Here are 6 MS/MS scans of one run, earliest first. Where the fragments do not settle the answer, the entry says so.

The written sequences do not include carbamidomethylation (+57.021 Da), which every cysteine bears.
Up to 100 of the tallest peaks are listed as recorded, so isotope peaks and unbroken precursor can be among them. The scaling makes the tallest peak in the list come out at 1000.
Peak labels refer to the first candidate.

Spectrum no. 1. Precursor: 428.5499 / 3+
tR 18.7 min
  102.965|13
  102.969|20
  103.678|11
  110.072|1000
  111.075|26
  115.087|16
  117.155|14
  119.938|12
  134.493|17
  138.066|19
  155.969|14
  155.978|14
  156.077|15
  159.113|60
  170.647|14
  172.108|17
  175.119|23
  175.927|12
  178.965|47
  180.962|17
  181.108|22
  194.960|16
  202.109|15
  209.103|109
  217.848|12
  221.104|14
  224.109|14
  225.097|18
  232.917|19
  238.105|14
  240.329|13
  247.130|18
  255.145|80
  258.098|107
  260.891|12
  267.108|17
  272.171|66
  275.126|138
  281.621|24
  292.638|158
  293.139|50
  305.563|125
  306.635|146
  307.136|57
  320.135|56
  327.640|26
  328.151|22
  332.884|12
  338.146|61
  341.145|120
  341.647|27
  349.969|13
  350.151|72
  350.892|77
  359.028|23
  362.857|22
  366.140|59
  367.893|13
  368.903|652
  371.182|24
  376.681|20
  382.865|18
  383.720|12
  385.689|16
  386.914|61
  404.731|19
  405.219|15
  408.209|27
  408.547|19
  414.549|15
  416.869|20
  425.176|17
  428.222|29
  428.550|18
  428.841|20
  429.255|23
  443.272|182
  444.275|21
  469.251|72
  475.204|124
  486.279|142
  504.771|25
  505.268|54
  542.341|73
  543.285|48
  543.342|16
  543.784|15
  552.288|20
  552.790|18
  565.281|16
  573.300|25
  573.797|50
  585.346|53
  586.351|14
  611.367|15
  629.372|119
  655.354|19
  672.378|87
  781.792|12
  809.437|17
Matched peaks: {"110.072": "imm. H", "111.075": "imm. H 13C", "138.066": "b_2++", "175.119": "y_1+", "181.108": "internal HA-CO", "209.103": "internal HA", "225.097": "internal HS", "238.105": "b_4++", "247.130": "a_2+", "255.145": "y_2-NH3+", "267.108": "internal EH", "272.171": "y_2+", "275.126": "b_2+", "306.635": "b_5++", "307.136": "b_5++ 13C", "320.135": "internal HAE-H2O", "328.151": "b_3-H2O+", "338.146": "internal HAE", "341.145": "b_6-H2O++", "341.647": "b_6-H2O++ 13C", "350.151": "b_6++", "382.865": "y_10+++", "405.219": "y_7++", "425.176": "internal AEHS", "428.550": "prec+++", "469.251": "y_4-NH3+", "475.204": "b_4+", "486.279": "y_4+", "565.281": "y_10-NH3++", "573.797": "y_10++", "585.346": "y_5+", "586.351": "y_5+ 13C", "655.354": "y_6-NH3+", "672.378": "y_6+", "809.437": "y_7+"}
Suggested sequence: HHAEHSVGR(+0.98)PR (0.90)

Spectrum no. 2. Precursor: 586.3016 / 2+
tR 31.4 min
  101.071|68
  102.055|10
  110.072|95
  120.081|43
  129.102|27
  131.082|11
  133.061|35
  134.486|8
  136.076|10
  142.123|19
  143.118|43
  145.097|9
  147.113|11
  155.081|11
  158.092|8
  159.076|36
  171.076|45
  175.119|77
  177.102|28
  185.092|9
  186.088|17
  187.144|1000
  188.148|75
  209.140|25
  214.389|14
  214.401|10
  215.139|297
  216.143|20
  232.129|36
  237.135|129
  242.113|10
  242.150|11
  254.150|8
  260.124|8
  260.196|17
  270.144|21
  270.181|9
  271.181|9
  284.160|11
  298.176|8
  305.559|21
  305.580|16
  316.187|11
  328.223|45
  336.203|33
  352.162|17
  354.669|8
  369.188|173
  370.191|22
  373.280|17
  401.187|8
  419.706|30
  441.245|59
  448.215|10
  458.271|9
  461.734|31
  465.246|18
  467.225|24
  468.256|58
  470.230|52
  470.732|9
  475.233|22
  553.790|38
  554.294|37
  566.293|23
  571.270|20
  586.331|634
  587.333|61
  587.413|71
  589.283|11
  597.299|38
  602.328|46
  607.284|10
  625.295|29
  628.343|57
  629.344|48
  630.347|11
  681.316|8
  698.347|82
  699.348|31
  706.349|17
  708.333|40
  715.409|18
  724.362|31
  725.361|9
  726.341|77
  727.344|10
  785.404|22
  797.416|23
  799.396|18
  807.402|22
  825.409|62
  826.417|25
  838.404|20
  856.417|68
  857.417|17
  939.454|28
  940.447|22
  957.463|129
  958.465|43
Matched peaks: {"102.055": "imm. E", "110.072": "imm. H", "131.082": "internal TG-CO", "133.061": "y_1+", "159.076": "internal TG", "187.144": "a_2+", "188.148": "a_2+ 13C", "209.140": "internal VH-CO", "215.139": "b_2+", "216.143": "b_2+ 13C", "232.129": "y_2+", "237.135": "internal VH", "242.113": "internal TGT-H2O", "260.124": "internal TGT", "298.176": "b_3-H2O+", "316.187": "b_3+", "336.203": "internal VHV", "352.162": "y_3-NH3+", "369.188": "y_3+", "370.191": "y_3+ 13C", "419.706": "y_8-H2O++", "461.734": "b_9-H2O++", "465.246": "internal EVHV", "467.225": "internal TEVH", "468.256": "y_4+", "470.230": "y_9-H2O++", "470.732": "y_9-H2O++ 13C", "597.299": "y_5+", "681.316": "y_6-NH3+", "698.347": "y_6+", "699.348": "y_6+ 13C", "785.404": "b_8-H2O+", "799.396": "y_7+", "838.404": "y_8-H2O+", "856.417": "y_8+", "857.417": "y_8+ 13C", "939.454": "y_9-H2O+", "940.447": "y_9-H2O+ 13C", "957.463": "y_9+", "958.465": "y_9+ 13C"}
Suggested sequence: TLTGTTEVHVN (0.99)

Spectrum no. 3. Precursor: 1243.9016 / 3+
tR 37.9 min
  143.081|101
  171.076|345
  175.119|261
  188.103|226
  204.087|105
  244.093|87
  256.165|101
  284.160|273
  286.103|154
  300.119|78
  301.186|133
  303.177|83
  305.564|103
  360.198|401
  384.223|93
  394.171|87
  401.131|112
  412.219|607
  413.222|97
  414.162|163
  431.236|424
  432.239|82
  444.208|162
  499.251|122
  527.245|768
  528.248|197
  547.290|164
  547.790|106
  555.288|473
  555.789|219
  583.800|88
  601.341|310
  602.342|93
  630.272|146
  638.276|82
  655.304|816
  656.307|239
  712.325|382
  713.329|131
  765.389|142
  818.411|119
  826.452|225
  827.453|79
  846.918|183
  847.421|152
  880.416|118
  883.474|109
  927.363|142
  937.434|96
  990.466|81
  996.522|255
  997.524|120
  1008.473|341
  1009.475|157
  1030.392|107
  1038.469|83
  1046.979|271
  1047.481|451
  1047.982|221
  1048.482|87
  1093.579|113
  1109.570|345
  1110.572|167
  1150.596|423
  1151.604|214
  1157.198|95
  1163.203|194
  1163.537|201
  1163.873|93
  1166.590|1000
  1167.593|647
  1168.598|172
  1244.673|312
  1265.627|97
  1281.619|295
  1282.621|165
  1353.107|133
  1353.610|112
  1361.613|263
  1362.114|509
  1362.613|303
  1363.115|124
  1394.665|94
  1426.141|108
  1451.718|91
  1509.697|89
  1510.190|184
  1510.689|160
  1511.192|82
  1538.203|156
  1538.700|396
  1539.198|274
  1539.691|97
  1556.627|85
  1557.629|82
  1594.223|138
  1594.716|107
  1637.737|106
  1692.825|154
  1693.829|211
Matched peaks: {"143.081": "internal P(+15.99)G-CO", "171.076": "internal P(+15.99)G", "175.119": "y_1+", "244.093": "b_3+", "284.160": "internal P(+15.99)GL", "286.103": "internal GDP(+15.99)", "300.119": "internal P(+15.99)GE", "303.177": "y_2+", "360.198": "y_3+", "401.131": "internal P(+15.99)GDD", "412.219": "internal P(+15.99)GLQ", "413.222": "y_4-H2O+", "414.162": "b_5+", "431.236": "y_4+", "432.239": "y_4+ 13C", "444.208": "internal EKGE", "499.251": "a_6+", "527.245": "b_6+", "528.248": "b_6+ 13C", "555.288": "y_11++", "555.789": "y_11++ 13C", "583.800": "y_12++", "601.341": "y_6+", "602.342": "y_6+ 13C", "638.276": "b_7-NH3+", "655.304": "b_7+", "656.307": "b_7+ 13C", "712.325": "b_8+", "713.329": "b_8+ 13C", "826.452": "y_8+", "827.453": "y_8+ 13C", "880.416": "b_10+", "883.474": "y_9+", "937.434": "b_11+", "990.466": "b_12-H2O+", "996.522": "y_10+", "997.524": "y_10+ 13C", "1008.473": "b_12+", "1009.475": "b_12+ 13C", "1109.570": "y_11+", "1110.572": "y_11+ 13C", "1166.590": "y_12+", "1167.593": "y_12+ 13C", "1168.598": "y_12+ 13C2", "1281.619": "y_13+", "1282.621": "y_13+ 13C", "1353.107": "y_28-NH3++", "1353.610": "y_28-NH3++ 13C", "1361.613": "y_28++", "1362.114": "y_28++ 13C", "1362.613": "y_28++ 13C2", "1363.115": "y_28++ 13C3", "1451.718": "y_15+", "1509.697": "y_32++", "1510.190": "y_32++ 13C", "1510.689": "y_32++ 13C2", "1511.192": "y_32++ 13C3", "1538.203": "y_33++", "1538.700": "y_33++ 13C", "1539.198": "y_33++ 13C2", "1539.691": "y_33++ 13C3"}
Suggested sequence: AGDP(+15.99)GLQGPAGAP(+15.99)GEKGEP(+15.99)GDDGP(+15.99)SGLDGP(+15.99)P(+15.99)GPQGLAGQR (0.75)

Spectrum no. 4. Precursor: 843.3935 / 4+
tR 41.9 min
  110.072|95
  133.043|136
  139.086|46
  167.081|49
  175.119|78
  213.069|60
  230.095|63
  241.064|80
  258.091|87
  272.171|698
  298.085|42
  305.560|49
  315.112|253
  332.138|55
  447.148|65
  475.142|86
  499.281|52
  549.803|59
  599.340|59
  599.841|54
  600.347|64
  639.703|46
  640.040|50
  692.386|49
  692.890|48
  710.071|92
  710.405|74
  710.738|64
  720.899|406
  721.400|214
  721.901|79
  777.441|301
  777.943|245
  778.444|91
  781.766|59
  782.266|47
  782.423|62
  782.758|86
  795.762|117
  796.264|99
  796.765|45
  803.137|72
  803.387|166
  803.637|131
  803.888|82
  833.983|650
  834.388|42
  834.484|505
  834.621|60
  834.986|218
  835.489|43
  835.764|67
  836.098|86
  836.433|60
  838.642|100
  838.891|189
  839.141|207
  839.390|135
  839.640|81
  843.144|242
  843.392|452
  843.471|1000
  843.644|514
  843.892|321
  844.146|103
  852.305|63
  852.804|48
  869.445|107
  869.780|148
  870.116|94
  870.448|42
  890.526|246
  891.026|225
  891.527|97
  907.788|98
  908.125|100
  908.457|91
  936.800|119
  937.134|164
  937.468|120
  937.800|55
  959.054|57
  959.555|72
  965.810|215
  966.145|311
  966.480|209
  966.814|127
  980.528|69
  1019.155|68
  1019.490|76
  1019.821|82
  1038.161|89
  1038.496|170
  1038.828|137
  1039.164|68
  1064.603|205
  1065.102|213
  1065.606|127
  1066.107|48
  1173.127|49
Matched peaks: {"110.072": "imm. H", "133.043": "a_1+", "175.119": "y_1+", "230.095": "a_2+", "258.091": "b_2+", "315.112": "b_3+", "447.148": "a_4+", "475.142": "b_4+", "499.281": "y_10++", "549.803": "y_11++", "599.340": "y_12++", "599.841": "y_12++ 13C", "600.347": "y_6+", "639.703": "y_19+++", "640.040": "y_19+++ 13C", "692.386": "y_14++", "692.890": "y_14++ 13C", "710.071": "y_21+++", "710.405": "y_21+++ 13C", "710.738": "y_21+++ 13C2", "720.899": "y_15++", "721.400": "y_15++ 13C", "721.901": "y_15++ 13C2", "777.441": "y_16++", "777.943": "y_16++ 13C", "778.444": "y_16++ 13C2", "782.423": "y_23+++", "782.758": "y_23+++ 13C", "795.762": "b_14++", "796.264": "b_14++ 13C", "796.765": "b_14++ 13C2", "803.137": "y_31++++", "803.387": "y_31++++ 13C", "803.637": "y_31++++ 13C2", "803.888": "y_31++++ 13C3", "833.983": "y_17++", "834.484": "y_17++ 13C", "834.986": "y_17++ 13C2", "835.489": "y_17++ 13C3", "835.764": "y_24+++", "836.098": "y_24+++ 13C", "836.433": "y_24+++ 13C2", "838.642": "prec-H2O++++", "838.891": "prec-NH3++++", "839.141": "prec-NH3++++ 13C", "839.390": "prec-NH3++++ 13C2", "839.640": "prec-NH3++++ 13C3", "843.144": "prec++++", "843.392": "prec++++ 13C", "843.644": "prec++++ 13C2", "843.892": "prec++++ 13C3", "852.305": "b_15++", "852.804": "b_15++ 13C", "869.445": "y_25+++", "869.780": "y_25+++ 13C", "870.116": "y_25+++ 13C2", "870.448": "y_25+++ 13C3", "890.526": "y_18++", "891.026": "y_18++ 13C", "891.527": "y_18++ 13C2", "907.788": "y_26+++", "908.125": "y_26+++ 13C", "908.457": "y_26+++ 13C2", "936.800": "y_27+++", "937.134": "y_27+++ 13C", "937.468": "y_27+++ 13C2", "937.800": "y_27+++ 13C3", "959.054": "y_19++", "959.555": "y_19++ 13C", "965.810": "y_28+++", "966.145": "y_28+++ 13C", "966.480": "y_28+++ 13C2", "966.814": "y_28+++ 13C3", "980.528": "y_10-NH3+", "1019.155": "y_29+++", "1019.490": "y_29+++ 13C", "1019.821": "y_29+++ 13C2", "1038.161": "y_30+++", "1038.496": "y_30+++ 13C", "1038.828": "y_30+++ 13C2", "1039.164": "y_30+++ 13C3", "1064.603": "y_21++", "1065.102": "y_21++ 13C", "1065.606": "y_21++ 13C2", "1066.107": "y_21++ 13C3", "1173.127": "y_23++"}
Suggested sequence: CPGCSSDTCGCPNHILLGSVVTPSGRPLSGAR as its M+1 isotope (0.40)

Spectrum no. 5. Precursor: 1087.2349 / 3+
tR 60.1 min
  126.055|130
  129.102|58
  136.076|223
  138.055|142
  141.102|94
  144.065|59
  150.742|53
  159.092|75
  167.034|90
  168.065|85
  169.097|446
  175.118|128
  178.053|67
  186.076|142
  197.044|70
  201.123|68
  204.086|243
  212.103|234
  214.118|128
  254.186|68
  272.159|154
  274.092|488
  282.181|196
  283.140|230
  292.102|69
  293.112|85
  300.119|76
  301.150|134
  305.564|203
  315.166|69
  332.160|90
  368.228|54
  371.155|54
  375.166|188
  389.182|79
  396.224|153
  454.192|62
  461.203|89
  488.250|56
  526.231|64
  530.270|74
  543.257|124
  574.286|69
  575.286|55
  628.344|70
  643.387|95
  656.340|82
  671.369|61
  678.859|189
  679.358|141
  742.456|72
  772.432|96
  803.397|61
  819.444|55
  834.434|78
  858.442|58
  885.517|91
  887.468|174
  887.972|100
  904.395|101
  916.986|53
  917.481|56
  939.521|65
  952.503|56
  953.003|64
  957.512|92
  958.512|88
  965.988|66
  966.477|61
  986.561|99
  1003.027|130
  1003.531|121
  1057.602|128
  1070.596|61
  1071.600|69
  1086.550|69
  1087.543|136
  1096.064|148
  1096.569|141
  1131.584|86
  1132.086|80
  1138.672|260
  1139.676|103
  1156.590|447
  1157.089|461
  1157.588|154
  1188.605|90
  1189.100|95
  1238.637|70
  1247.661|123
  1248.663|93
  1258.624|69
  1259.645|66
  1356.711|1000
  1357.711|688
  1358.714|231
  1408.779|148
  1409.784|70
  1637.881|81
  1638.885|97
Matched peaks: {"136.076": "imm. Y", "175.118": "y_1+", "214.118": "b_2+", "282.181": "internal PAI", "283.140": "b_3-H2O+", "300.119": "internal PSD", "301.150": "b_3+", "315.166": "internal NSI", "332.160": "internal YPA", "371.155": "internal PSDA", "396.224": "b_4-H2O+", "643.387": "y_5+", "678.859": "y_12++", "679.358": "y_12++ 13C", "772.432": "y_6+", "803.397": "b_14-NH3++", "819.444": "y_15++", "885.517": "y_7+", "986.561": "y_8+", "1057.602": "y_9+", "1247.661": "b_11+", "1248.663": "b_11+ 13C", "1356.711": "y_12+", "1357.711": "y_12+ 13C", "1358.714": "y_12+ 13C2", "1637.881": "y_15+", "1638.885": "y_15+ 13C"}
Suggested sequence: VNSIYQDKVSLPN(+0.98)YPAIPSDATLEIQNLR (0.80) / VNSIYQDKVSLPNYPAIPSDATLEIQNLR as its M+1 isotope (0.10)

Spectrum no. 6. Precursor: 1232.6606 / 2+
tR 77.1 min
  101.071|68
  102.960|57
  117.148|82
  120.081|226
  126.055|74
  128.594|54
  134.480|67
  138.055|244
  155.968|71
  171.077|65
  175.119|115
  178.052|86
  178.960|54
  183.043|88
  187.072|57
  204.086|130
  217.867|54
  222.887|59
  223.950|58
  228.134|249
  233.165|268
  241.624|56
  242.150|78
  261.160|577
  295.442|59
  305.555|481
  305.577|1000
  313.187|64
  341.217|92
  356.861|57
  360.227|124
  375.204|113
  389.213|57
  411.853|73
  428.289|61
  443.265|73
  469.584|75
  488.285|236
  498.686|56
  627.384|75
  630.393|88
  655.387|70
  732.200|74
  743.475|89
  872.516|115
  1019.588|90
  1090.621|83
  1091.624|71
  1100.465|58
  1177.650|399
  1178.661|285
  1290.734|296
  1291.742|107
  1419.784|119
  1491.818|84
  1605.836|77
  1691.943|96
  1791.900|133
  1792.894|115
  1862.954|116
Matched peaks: {"101.071": "imm. Q", "120.081": "imm. F", "175.119": "y_1+", "187.072": "internal GE", "228.134": "internal VQ", "233.165": "a_2+", "242.150": "internal QL", "261.160": "b_2+", "313.187": "internal QLA", "341.217": "internal VQL", "360.227": "b_3+", "375.204": "internal FVQ", "488.285": "b_4+", "630.393": "y_5+", "655.387": "b_6-NH3+", "743.475": "y_6+", "872.516": "y_7+", "1019.588": "y_8+", "1090.621": "y_9+", "1091.624": "y_9+ 13C", "1177.650": "y_10+", "1178.661": "y_10+ 13C", "1290.734": "y_11+", "1291.742": "y_11+ 13C", "1419.784": "y_12+", "1605.836": "y_14+", "1791.900": "y_16+", "1792.894": "y_16+ 13C", "1862.954": "y_17+"}
Suggested sequence: LFVQLAGEDAEISAFELQTILR as its M+1 isotope (0.99)

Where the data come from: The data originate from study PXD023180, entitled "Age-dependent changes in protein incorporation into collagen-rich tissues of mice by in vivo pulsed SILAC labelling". The analysed material came from Mus musculus. The sample: treatment: pulsed SILAC heavy lysine diet. Digestion enzyme: trypsin. The peptide ions were fragmented by HCD.